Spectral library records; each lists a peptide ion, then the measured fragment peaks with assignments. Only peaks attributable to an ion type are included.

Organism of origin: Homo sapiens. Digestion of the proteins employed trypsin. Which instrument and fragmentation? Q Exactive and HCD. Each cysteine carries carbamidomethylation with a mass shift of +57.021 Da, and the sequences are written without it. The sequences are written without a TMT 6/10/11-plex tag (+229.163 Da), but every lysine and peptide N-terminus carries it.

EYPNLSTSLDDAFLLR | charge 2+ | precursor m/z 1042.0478
120.081 98 immonium F
158.093 28 y1-NH3
175.119 279 y1
212.104 124 internal PN
219.113 22 internal AF
230.171 505 whole tag
271.176 74 y2-NH3
288.203 24 y2
325.187 72 internal PNL
331.218 290 a1
332.197 27 internal AFL
334.140 30 internal DAF
359.213 999 b1
384.260 19 y3-NH3
401.287 52 y3
494.282 322 a2
522.277 538 b2
548.356 56 y4
619.393 849 y5
705.379 23 a4
733.370 196 b4
734.421 462 y6
818.462 82 a5
846.457 175 b5
849.447 54 y7
905.495 26 a6
933.488 105 b6
962.526 24 y8
1033.040 49 parent-H2O^2
1034.537 60 b7
1049.559 81 y9
1103.557 52 b8-H2O
1121.568 25 b8
1150.614 85 y10
1237.642 184 y11
1349.679 65 b10
1350.726 83 y12
1464.718 124 b11
1535.754 44 b12
1561.822 481 y14
1724.888 143 y15
ID confidence: firm, 99%

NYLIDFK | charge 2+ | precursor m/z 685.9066
120.081 89 immonium F
136.076 111 immonium Y
230.170 999 whole tag
316.219 111 a1
344.213 448 b1
376.276 356 y1
479.281 209 a2
506.319 43 y2-NH3
507.277 454 b2
523.344 628 y2
592.365 62 a3
603.332 22 b3-NH3
620.361 435 b3
638.371 243 y3
677.396 45 parent-NH3^2
733.445 160 b4
751.456 183 y4
848.471 344 b5
864.541 105 y5
995.542 61 b6
1027.608 74 y6
ID confidence: firm, 99%

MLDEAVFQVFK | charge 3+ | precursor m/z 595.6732
120.081 826 immonium F
200.139 26 internal QV-CO
228.134 20 internal QV
230.170 375 whole tag
262.176 17 y2^2
276.134 197 internal FQ
333.216 26 a1
361.210 125 b1
375.202 16 internal VFQ
376.276 481 y1
474.295 110 b2
523.345 981 y2
589.322 470 b3
622.413 377 y3
690.372 99 a4
718.365 805 b4
733.446 93 y4-NH3
750.471 129 y4
761.408 152 a5
789.402 999 b5
860.476 92 a6
888.470 419 b6
897.539 57 y5
1035.543 55 b7
1163.596 26 b8
ID confidence: firm, 99%

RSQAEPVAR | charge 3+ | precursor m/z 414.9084
158.092 243 y1-NH3
169.133 162 internal PV-CO
175.119 873 y1
197.129 95 internal PV
221.642 54 y4^2
227.101 39 internal EP
229.129 195 y2-NH3
230.170 287 whole tag
246.156 109 y2
268.165 59 internal PVA
292.671 51 b3-NH3^2
301.184 83 b3^2
336.705 92 b4^2
345.224 93 y3
401.224 730 b5^2
442.277 999 y4
449.750 679 b6^2
456.278 106 b2-NH3
473.303 245 b2
499.284 90 b7^2
534.802 61 b8^2
553.309 61 y5-H2O
571.321 67 y5
584.336 420 b3-NH3
642.354 93 y6
655.371 170 b4-NH3
801.440 93 b5
ID confidence: firm, 99%

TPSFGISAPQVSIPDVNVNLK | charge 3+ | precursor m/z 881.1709
185.092 50 internal PS
186.124 37 internal VN-CO
198.124 109 internal PQ-CO
213.087 225 internal PD
214.119 70 internal VN
226.119 806 internal PQ
230.170 305 whole tag
297.156 91 internal APQ
303.224 57 a1
312.156 99 internal PDV
325.187 207 internal PQV
331.218 249 b1
376.276 383 y1
412.219 69 internal PQVS
426.199 167 internal PDVN
489.360 283 y2
515.303 131 b3
525.267 93 internal PDVNV
586.376 50 y3-NH3
603.403 533 y3
634.377 60 a4
639.310 43 internal PDVNVN
662.372 185 b4
702.472 174 y4
719.393 517 b5
804.483 161 a6
816.514 188 y5
832.477 347 b6
891.512 49 a7
901.498 215 b7-H2O
915.582 170 y6
919.510 529 b7
962.553 173 a8
972.536 330 b8-H2O
990.546 951 b8
1030.609 47 y7
1110.636 102 y8-NH3
1127.663 999 y8
1215.660 94 b10
1240.746 36 y9
1314.731 43 b11
1327.779 41 y10
1383.753 70 b12-H2O
1401.759 42 b12
ID confidence: firm, 99%

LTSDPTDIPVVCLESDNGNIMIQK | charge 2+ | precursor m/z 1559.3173
197.128 52 internal PV
230.170 370 whole tag
296.124 15 internal DPT-H2O
314.135 54 internal DPT
315.260 89 a1
343.254 165 b1
376.276 184 y1
416.307 16 a2
426.293 13 b2-H2O
427.219 19 internal PTDI
444.302 68 b2
456.227 18 internal PVVC
486.326 26 y2-H2O
487.304 17 y2-NH3
504.335 170 y2
531.335 68 b3
569.311 15 internal PVVCL
617.421 101 y3
646.361 999 b4
698.357 16 internal PVVCLE
748.461 152 y4
816.467 16 a6
844.465 30 b6
861.546 48 y5
941.481 70 b7-H2O
959.489 622 b7
1032.606 55 y7
1072.569 199 b8
1146.654 92 y8
1268.690 29 b10
1348.712 30 y10
1367.763 23 b11
2046.060 49 y16
ID confidence: firm, 99%